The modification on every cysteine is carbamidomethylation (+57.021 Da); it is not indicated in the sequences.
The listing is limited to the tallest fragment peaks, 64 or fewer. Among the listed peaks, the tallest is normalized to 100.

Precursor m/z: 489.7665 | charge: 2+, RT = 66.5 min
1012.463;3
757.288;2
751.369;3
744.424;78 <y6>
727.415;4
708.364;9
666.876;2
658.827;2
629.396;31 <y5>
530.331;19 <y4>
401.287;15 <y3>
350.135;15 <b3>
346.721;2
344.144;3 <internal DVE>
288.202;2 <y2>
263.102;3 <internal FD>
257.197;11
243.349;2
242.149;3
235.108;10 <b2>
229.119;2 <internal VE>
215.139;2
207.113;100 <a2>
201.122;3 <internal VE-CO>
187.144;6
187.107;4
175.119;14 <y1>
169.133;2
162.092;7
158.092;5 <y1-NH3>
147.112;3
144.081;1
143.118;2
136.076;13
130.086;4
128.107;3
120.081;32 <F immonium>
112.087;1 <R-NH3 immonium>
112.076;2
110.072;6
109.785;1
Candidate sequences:
#1 SFDVEILR, probability 99%
PTMs: none
Molecular formula: C44H71N11O14
Theoretical neutral mass: 977.5182 Da
Error: +0.3 ppm
Share of listed intensity explained: 78%
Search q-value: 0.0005
Precursor neutral mass: 977.518 Da
Order taken from the database: S1-F2

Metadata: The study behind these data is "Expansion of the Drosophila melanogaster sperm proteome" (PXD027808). The biological source of the sample is Drosophila melanogaster. The sample: strain: w1118; material: sperm from seminal vesicles; time: 7 days old; medium: cornmeal medium. The proteins were cleaved with trypsin. The data come from Q Exactive.